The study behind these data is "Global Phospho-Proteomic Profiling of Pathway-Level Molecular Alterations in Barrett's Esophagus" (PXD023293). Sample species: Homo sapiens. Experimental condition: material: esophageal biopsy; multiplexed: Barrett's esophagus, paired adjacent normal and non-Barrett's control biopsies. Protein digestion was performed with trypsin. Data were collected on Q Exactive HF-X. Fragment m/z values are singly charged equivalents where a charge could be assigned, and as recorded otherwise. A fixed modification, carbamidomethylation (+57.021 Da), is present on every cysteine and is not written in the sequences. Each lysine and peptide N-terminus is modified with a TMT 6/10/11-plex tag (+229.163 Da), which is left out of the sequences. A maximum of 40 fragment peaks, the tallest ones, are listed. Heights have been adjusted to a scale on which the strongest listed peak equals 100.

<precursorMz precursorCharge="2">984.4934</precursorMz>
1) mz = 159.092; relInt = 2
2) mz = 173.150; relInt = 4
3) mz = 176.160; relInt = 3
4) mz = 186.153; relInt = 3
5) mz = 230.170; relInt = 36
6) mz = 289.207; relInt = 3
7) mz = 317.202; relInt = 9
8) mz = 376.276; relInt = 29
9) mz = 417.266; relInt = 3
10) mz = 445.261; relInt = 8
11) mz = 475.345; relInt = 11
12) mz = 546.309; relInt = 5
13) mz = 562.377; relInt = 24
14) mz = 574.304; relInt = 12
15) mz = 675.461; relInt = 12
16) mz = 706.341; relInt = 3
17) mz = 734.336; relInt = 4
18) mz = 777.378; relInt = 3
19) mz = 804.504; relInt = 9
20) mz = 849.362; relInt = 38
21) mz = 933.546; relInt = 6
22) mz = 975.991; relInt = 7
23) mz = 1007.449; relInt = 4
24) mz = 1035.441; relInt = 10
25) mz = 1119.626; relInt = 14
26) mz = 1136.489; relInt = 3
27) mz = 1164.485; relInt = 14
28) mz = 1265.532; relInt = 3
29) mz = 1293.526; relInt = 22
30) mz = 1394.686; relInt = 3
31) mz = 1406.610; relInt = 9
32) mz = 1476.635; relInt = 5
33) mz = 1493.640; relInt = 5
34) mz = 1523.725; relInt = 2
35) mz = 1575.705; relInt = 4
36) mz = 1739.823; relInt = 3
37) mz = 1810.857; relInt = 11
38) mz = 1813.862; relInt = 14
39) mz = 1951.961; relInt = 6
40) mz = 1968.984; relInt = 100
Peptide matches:
#1 SQECDWEEISVK 0.99
PTMs: only the fixed ones; Molecular formula: C79[13C]8H136N18[15N]2O29S; Monoisotopic mass: 1966.9712 Da; Precursor mass error: +0.5 ppm; Backbone bonds with an ion: 11 of 11; From protein: Periplakin (PPL, O60437); Location: 1690-1701; Species: Homo sapiens; Precursor neutral mass: 1966.972 Da; Stretches of unproven order: none
Assignments: 159.092 imm. W; 230.170 whole tag; 289.207 a1; 317.202 b1; 376.276 y1; 417.266 a2; 445.261 b2; 475.345 y2; 546.309 a3; 562.377 y3; 574.304 b3; 675.461 y4; 706.341 a4; 734.336 b4; 804.504 y5; 849.362 b5; 933.546 y6; 1007.449 a6; 1035.441 b6; 1119.626 y7; 1136.489 a7; 1164.485 b7; 1265.532 a8; 1293.526 b8; 1394.686 y9; 1406.610 b9; 1493.640 b10; 1523.725 y10